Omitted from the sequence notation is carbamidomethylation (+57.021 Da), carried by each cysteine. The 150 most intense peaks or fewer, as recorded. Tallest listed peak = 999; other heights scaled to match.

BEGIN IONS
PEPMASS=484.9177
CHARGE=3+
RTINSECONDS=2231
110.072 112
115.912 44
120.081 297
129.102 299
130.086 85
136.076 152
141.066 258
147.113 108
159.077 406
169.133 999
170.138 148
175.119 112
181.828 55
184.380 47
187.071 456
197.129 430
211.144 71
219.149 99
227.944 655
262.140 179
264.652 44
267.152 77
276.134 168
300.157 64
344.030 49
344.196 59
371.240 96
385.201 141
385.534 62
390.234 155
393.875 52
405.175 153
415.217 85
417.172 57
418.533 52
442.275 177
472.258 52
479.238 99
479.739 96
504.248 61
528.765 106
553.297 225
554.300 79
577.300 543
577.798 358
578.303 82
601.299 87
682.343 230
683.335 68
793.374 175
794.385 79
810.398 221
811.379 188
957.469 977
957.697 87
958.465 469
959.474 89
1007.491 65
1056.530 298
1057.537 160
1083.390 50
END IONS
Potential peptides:
1) GEIPVFQEYKDK, probability 0.99
Elemental formula: C67H101N15O21 | Theoretical neutral mass: 1451.7296 Da | Backbone bonds with an ion: 10 of 11 | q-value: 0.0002 | Precursor neutral mass: 1451.731 Da | Order not fixed by the main ion series: G1-E2
Peak identities: y1 147.113 | y2 262.140 | y3 390.234 | y4 553.297 | y5 682.343 | y6 810.398 | y7 957.469 | y7(2+) 479.238 | y8 1056.530 | y9(2+) 577.300 | y9(3+) 385.201 | b2 187.071 | b3 300.157 | y1-H2O 129.102 | y1-NH3 130.086 | y6-NH3 793.374 | a2 159.077 | internal-PV-CO 169.133 | internal-PV 197.129 | internal-IP 211.144 | internal-FQ 276.134 | internal-PVF 344.196 | internal-FQE 405.175 | internal-PVFQ 472.258 | internal-VFQE 504.248 | internal-PVFQE 601.299 | F immonium 120.081 | Y immonium 136.076 | internal-PV-CO+i 170.138 | y9(3+)+i 385.534 | y7(2+)+i 479.739 | y4+i 554.300 | y9(2+)+i 577.798 | y9(2+)+2i 578.303 | y7+i 958.465 | y7+2i 959.474 | y8+i 1057.537

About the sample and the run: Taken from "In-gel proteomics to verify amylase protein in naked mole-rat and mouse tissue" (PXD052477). The study covers Mus musculus and Heterocephalus glaber. Sample conditions: extract: in-gel tryptic digest. Digestion: trypsin. Instrument: Orbitrap Exploris 480, HCD.